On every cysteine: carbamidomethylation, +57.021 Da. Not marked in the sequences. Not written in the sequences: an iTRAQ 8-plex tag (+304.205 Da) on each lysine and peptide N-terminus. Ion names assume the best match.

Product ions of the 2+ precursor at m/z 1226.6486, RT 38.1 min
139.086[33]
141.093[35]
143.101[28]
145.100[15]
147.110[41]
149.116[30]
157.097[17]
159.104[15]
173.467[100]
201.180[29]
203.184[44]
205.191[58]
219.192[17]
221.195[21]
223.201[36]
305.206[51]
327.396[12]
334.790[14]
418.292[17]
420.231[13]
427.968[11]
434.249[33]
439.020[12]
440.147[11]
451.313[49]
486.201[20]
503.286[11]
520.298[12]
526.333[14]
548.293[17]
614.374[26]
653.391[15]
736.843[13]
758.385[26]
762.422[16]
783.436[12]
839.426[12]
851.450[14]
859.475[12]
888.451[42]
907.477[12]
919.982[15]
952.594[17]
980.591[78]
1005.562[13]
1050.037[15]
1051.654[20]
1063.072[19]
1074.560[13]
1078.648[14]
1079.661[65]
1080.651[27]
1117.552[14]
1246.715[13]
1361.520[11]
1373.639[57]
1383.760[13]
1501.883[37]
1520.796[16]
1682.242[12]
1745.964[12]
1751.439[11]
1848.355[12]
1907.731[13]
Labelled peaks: 434.25 is b1, 451.31 is y1, 486.20 is internal-PCLD, 520.30 is a2, 548.29 is b2, 614.37 is y2, 736.84 is y9^2, 888.45 is y4, 919.98 is b10^2, 952.59 is a3, 980.59 is b3, 1079.66 is b4, 1373.64 is y8
Peptide candidates:
1. ENKVPCLDCNYK (99%)
Mods: only the fixed ones
Elemental formula: C85[13C]21H174N27[15N]3O31S2
Calculated mass: 2451.3018 Da
Precursor error: -7.8 ppm
Matched intensity: 29%
Observed mass: 2451.283 Da
Order not shown by the fragments: P5-D8, C9-N10

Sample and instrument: The sample derives from Sus scrofa domesticus. Enzyme: trypsin. Mass spectrometer Orbitrap Fusion, fragmentation HCD.